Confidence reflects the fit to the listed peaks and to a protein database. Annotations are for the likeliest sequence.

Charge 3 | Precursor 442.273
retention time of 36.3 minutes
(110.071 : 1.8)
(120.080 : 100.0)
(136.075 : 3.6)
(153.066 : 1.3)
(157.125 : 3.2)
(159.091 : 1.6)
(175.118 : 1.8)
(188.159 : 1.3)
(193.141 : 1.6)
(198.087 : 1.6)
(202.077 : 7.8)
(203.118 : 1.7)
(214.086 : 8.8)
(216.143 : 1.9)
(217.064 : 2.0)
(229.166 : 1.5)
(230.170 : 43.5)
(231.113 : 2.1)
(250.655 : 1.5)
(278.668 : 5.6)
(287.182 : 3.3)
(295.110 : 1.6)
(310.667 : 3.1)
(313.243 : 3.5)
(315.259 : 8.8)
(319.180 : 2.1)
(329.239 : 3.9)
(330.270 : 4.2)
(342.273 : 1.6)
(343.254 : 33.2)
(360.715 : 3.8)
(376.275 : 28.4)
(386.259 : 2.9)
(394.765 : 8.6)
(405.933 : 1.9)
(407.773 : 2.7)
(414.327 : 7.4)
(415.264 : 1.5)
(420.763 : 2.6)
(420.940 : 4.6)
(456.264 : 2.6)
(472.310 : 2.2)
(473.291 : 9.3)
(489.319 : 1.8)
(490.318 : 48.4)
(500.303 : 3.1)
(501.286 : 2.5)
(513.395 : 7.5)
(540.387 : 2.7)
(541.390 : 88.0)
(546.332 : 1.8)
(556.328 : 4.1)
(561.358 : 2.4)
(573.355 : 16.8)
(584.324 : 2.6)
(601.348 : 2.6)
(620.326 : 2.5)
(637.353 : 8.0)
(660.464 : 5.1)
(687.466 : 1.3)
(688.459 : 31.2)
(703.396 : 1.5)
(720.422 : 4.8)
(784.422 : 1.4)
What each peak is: y1 +K(+229.16) (376.275), y2 +N (490.318), y3 +M(+15.99) (637.353), y3^2 (319.180), y4 +F (784.422), b1 +(+229.16)-I (343.254), b3 +VV (541.390), b4 +F (688.459), y2-H2O (472.310), y2-NH3 (473.291), y3-CH4SO (573.355), y3-NH3 (620.326), y3-CH4SO^2 (287.182), y3-NH3^2 (310.667), y4-CH4SO (720.422), a1 (315.259), a2 (414.327), a3 (513.395), a4 (660.464), prec-CH4SO^3 (420.940), int. FM(+15.99) (295.110), immonium F (120.080), intact tag (230.170)
Best candidate: (+229.16)-IVVFM(+15.99)NK(+229.16)
Confidence: probable, 95%
Molecular formula: C56[13C]8H107N11[15N]2O14S; Monoisotopic mass: 1323.7990 Da; Intensity explained: 80%; Backbone bonds with an ion: 5 of 6

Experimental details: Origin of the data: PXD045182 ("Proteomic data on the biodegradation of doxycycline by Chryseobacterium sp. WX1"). Derived from Chryseobacterium sp. P567. The peptides come from proteins digested with trypsin. Spectra were acquired by HCD fragmentation; the instrument was Orbitrap Exploris 480.